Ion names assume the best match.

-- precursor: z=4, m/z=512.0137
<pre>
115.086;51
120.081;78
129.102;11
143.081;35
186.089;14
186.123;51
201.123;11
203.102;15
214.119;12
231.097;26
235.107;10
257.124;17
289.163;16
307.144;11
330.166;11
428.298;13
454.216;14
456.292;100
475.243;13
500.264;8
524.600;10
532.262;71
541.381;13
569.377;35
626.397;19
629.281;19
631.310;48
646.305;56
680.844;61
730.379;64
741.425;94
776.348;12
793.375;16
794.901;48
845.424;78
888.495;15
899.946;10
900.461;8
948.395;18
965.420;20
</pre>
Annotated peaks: 115.086 is a(2); 120.081 is imm(F); 129.102 is y(1)-H2O; 143.081 is b(2); 186.089 is int AN; 186.123 is y(2)-H2O; 201.123 is int VT; 203.102 is int TE-CO; 214.119 is int NV; 231.097 is int TE; 257.124 is b(3); 307.144 is y(3); 330.166 is int VTE; 454.216 is y(4); 500.264 is y(9)²⁺; 631.310 is y(11)²⁺; 680.844 is y(12)²⁺; 730.379 is y(13)²⁺; 794.901 is y(14)²⁺; 845.424 is y(15)²⁺
Suggested sequence: AANVTEVVFDRGGFKFCGK
Confidence: secure
Runners-up: n/a
Modifications: none; Formula: C92H141N25O26S; Calculated mass: 2044.0200 Da; Share of listed intensity explained: 54%; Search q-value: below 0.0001; Source protein: Large ribosomal subunit protein uL18 (rplR, B2UQM6); Position in protein: 87-105; Protein's organism: Akkermansia muciniphila; Measured neutral mass: 2044.026 Da; Residues whose order the peaks leave open: F9-D10, R11-K15, C17-K19
Another precursor seems to contribute: RVSLIGDFNGWNR, 3+, precursor 511.93. Ions: 289.163 is y(2); 456.292 is b(4); 475.243 is y(3); 532.262 is y(4); 569.377 is b(5); 626.397 is b(6); 646.305 is y(5); 741.425 is b(7); 793.375 is y(6); 888.495 is b(8); 965.420 is y(8)

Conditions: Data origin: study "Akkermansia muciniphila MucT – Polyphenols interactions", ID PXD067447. Sample origin: Akkermansia muciniphila ATCC BAA-835. The sample: strain: MucT (ATCC BAA-835); material: cells; medium: basal medium; treatment: vehicle control; time: 21 h. Digestion of the proteins employed trypsin. Instrument: Orbitrap Exploris 480, HCD.